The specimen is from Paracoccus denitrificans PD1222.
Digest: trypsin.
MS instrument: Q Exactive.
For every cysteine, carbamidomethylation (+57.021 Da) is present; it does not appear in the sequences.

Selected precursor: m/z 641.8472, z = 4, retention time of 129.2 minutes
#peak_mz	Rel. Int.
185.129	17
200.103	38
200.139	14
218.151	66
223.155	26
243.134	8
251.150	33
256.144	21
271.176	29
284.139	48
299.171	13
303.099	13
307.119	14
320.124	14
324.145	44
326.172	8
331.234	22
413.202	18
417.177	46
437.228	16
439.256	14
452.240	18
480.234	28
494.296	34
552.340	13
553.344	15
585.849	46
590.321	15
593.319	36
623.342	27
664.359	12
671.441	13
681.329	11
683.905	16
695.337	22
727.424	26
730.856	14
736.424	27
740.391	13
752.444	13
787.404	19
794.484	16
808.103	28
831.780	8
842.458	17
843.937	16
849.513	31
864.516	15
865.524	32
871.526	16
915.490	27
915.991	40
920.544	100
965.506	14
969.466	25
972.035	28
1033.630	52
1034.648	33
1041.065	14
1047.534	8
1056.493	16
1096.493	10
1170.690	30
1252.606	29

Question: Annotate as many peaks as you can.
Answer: 920.544 [y(8)], 218.151 [y(2)], 1033.630 [y(9)], 585.849 [y(10)++], 324.145 [int WH], 915.991 [y(16)++ isotope], 200.103 [b(3)], 494.296 [y(4)], 251.150 [int HL], 849.513 [y(7)], 1170.690 [y(10)], 271.176 [a(4)], 808.103 [y(21)+++], 480.234 [int GVWH], 972.035 [y(17)++], 736.424 [y(6)], 623.342 [y(5)], 915.490 [y(16)++], 727.424 [y(13)++], 223.155 [int HL-CO], 331.234 [y(3)], 185.129 [int IA], 683.905 [y(12)++], 437.228 [int WHL], 200.139 [y(2)-H2O], 299.171 [b(4)], 243.134 [int IE], 831.780 [y(22)+++]

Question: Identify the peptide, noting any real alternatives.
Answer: {"AAGVWHLFNDSPVHIALIEYLAK": "99%"}
Probable co-eluting peptide: IPLDLLQAPWD, 2+, precursor 640.85. Ions: 320.124 [y(2)], 417.177 [y(3)], 439.256 [b(4)], 552.340 [b(5)], 864.516 [b(8)]